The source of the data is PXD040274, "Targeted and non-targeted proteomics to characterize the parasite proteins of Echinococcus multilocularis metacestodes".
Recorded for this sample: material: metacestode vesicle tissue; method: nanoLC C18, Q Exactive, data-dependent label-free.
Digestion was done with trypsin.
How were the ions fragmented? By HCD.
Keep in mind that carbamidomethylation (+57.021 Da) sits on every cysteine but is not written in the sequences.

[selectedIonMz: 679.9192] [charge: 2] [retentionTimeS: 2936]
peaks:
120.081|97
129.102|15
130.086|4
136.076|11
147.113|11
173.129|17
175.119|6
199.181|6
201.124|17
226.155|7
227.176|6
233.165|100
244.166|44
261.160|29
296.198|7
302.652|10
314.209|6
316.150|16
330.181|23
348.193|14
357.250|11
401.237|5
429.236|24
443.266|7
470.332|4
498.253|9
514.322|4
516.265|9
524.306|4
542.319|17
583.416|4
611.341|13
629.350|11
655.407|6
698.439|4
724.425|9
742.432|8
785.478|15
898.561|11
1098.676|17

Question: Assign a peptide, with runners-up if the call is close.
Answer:
#1 FISLISDILLPK (confidence 0.99)

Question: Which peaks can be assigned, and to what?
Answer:
ion	m/z
y1	147.11
y2	244.17
y3	357.25
y4	470.33
y5	583.42
y6	698.44
y7	785.48
y8	898.56
y10	1098.68
b2	261.16
b3	348.19
y1-H2O	129.10
y1-NH3	130.09
y2-H2O	226.16
b3-H2O	330.18
b4-H2O	443.27
a2	233.17
int(IS-CO)	173.13
int(LI-CO)	199.18
int(IS)	201.12
int(LI)	227.18
int(ISL-H2O)	296.20
int(ISL)	314.21
int(ISD)	316.15
int(SLIS)	401.24
int(LISD)	429.24
imm F	120.08

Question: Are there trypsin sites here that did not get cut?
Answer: The peptide contains none.

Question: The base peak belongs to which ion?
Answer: m/z 233.165 is due to a2, that is, the first 2 residues (FI), charge 1+, minus CO.

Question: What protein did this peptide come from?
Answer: ethanolamine kinase (EmuJ_000360100, A0A068Y326), residues 171 to 182.

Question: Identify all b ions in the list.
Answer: b2 and b3.